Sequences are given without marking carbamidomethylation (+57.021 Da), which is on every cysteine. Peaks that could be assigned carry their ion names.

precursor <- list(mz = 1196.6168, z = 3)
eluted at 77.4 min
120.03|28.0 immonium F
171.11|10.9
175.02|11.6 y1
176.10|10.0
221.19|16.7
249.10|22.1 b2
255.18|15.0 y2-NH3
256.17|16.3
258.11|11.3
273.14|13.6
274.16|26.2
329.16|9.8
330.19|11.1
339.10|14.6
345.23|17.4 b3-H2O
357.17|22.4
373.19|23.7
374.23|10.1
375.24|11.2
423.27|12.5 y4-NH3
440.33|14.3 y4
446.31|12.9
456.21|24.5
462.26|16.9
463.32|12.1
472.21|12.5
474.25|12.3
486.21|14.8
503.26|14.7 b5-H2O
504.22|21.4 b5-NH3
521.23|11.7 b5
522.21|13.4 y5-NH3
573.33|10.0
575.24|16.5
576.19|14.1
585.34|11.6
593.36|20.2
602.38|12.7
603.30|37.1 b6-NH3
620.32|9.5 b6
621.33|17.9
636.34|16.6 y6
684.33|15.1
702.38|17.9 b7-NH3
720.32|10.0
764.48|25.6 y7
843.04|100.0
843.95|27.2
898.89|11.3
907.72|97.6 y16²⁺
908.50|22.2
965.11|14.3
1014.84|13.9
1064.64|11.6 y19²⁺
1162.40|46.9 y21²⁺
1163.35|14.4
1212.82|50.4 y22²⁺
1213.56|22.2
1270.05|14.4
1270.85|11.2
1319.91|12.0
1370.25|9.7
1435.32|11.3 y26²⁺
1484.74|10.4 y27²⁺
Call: FTNSAVVETVDTPVVVDEPRPVEN(+0.98)VEQPVPAPR
Posterior probability: 0.45
Not ruled out: FTNSAVVETVDTPVVVDEPRPVENVEQPVPAPR picked at isotope +1 (0.05)

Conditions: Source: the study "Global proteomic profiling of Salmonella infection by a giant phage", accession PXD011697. The sample was obtained from Salmonella phage SPN3US. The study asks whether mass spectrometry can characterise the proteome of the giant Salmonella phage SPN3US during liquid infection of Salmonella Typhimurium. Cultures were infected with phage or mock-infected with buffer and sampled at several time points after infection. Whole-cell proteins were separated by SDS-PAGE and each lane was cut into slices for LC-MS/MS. Conditions of this sample: material: cells; medium: M9CA medium with glucose. Proteolysis: trypsin. Acquisition instrument: Orbitrap Fusion Lumos. Low-resolution MS/MS; allow 0.5 m/z on fragment masses.